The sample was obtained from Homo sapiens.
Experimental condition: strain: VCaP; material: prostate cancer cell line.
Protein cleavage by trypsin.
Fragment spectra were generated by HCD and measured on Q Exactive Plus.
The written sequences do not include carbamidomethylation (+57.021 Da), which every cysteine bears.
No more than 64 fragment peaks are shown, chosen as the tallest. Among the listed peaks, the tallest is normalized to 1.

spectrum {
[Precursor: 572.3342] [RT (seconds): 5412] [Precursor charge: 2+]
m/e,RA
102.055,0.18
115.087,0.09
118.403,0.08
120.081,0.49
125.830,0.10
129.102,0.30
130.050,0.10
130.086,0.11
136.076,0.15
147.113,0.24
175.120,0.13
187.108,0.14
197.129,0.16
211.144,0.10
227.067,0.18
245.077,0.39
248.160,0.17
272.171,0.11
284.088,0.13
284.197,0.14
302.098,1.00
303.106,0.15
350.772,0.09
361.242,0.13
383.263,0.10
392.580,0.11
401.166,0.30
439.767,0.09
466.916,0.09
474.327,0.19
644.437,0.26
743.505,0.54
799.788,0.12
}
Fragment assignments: y1 (147.113), y2 (248.160), y3 (361.242), y4 (474.327), y6 (644.437), y7 (743.505), b2 (245.077), b3 (302.098), b4 (401.166), y1-H2O (129.102), y1-NH3 (130.086), b2-H2O (227.067), b3-H2O (284.088), internal AVL (284.197), internal VAVL (383.263), Imm-E (102.055)
Candidates, best first:
1. [Formyl]-SEGVVAVLLTK, probability 0.85
PTMs: formylation on the N-terminus; Elemental formula: C51H90N12O17; Calculated mass: 1142.6547 Da; Intensity explained: 65%; Bond coverage: 8 of 10; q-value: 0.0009; Organism: Homo sapiens; Precursor neutral mass: 1142.654 Da